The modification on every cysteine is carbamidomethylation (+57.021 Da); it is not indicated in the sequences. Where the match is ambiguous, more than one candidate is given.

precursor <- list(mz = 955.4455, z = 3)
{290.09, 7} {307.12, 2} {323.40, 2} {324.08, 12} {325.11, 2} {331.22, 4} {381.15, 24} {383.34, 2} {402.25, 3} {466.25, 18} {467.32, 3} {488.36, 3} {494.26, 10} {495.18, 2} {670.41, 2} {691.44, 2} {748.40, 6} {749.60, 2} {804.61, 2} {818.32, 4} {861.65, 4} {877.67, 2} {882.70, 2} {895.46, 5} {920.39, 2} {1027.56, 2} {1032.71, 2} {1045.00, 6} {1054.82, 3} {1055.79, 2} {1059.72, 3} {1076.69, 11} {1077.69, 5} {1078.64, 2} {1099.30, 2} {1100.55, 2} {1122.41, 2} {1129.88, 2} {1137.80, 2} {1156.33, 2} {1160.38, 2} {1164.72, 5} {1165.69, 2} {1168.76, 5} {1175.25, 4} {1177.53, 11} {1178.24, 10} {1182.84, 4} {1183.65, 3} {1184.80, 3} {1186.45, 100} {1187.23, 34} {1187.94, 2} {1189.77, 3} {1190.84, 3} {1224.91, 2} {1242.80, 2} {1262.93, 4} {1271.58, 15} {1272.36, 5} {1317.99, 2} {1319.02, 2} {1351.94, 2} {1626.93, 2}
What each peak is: 402.25: y4, 748.40: y7, 1076.69: y10, 1189.77: y11, 1186.45: y21++, 1242.80: y22++, 1271.58: y23++, 324.08: b2, 381.15: b3, 494.26: b4, 804.61: y15-H2O++, 466.25: a4, 1177.53: y21-H2O++ or y21-NH3++, 495.18: b4 M+1, 1077.69: y10 M+1, 1190.84: y11 M+1
Matches:
#1 YCGIPGEYWLGNDKISQLTNMGPTK, carrying a sodium ion in place of a proton (+21.982 Da) at an undetermined site (fairly confident)

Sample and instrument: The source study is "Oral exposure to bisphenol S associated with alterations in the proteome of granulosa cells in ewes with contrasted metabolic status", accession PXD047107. Sample organism: Ovis aries. Conditions of this sample: strain: Ile-de-France; material: granulosa cells from preovulatory follicles; fraction: gel band 2. Digestion was done with trypsin. Spectrometer: LTQ Orbitrap Velos. Fragment masses are of low resolution, good to about 0.5 m/z.